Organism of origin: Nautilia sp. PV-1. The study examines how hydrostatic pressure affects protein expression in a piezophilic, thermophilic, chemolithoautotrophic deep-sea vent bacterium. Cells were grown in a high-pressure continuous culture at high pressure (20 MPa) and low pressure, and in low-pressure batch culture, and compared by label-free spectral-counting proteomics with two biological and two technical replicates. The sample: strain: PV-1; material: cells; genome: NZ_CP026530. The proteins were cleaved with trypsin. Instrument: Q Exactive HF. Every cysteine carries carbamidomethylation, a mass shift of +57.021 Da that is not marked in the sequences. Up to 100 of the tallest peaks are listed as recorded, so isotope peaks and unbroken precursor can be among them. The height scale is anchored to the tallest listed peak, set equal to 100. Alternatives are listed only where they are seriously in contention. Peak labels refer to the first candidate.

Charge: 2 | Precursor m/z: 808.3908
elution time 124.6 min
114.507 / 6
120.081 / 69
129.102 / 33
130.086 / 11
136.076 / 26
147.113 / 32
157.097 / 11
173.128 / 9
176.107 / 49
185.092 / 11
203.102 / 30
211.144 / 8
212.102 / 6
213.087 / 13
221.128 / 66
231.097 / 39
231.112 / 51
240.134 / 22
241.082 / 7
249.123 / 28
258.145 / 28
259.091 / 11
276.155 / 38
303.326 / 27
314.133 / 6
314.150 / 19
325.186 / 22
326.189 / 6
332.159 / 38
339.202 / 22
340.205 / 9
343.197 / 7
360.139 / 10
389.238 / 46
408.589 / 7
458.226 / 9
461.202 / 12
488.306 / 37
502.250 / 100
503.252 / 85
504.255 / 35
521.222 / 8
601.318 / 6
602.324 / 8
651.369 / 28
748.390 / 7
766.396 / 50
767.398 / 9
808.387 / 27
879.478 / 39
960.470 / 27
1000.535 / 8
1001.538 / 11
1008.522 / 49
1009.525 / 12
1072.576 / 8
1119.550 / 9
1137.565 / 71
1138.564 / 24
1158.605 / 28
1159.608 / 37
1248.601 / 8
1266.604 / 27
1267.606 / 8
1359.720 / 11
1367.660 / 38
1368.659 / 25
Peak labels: 147.113 (y1), 276.155 (y2), 389.238 (y3), 488.306 (y4), 651.369 (y5), 766.396 (y6), 879.478 (y7), 1008.522 (y8), 1137.565 (y9), 1266.604 (y10), 1367.660 (y11), 249.123 (b2), 129.102 (y1-H2O), 130.086 (y1-NH3), 258.145 (y2-H2O), 748.390 (y6-H2O), 1119.550 (y9-H2O), 1248.601 (y10-H2O), 231.112 (b2-H2O), 332.159 (b3-H2O), 461.202 (b4-H2O), 221.128 (a2), 808.387 (precursor²⁺), 185.092 (internal-TT-H2O), 203.102 (internal-TT), 213.087 (internal-TE-H2O), 231.097 (internal-TE), 241.082 (internal-EE-H2O), 259.091 (internal-EE), 360.139 (internal-TEE), 521.222 (internal-EIDY), 120.081 (imm. F), 136.076 (imm. Y), 767.398 (y6+i), 1009.525 (y8+i), 1138.564 (y9+i), 1267.606 (y10+i), 1368.659 (y11+i)
Match: FTTEEEIDYVIEK (confident)
Molecular formula: C73H110N14O27 | Mass error: +0.3 ppm | Share of listed intensity explained: 64% | Cleavages seen: 11 of 12 | Order taken from the database: F1-T2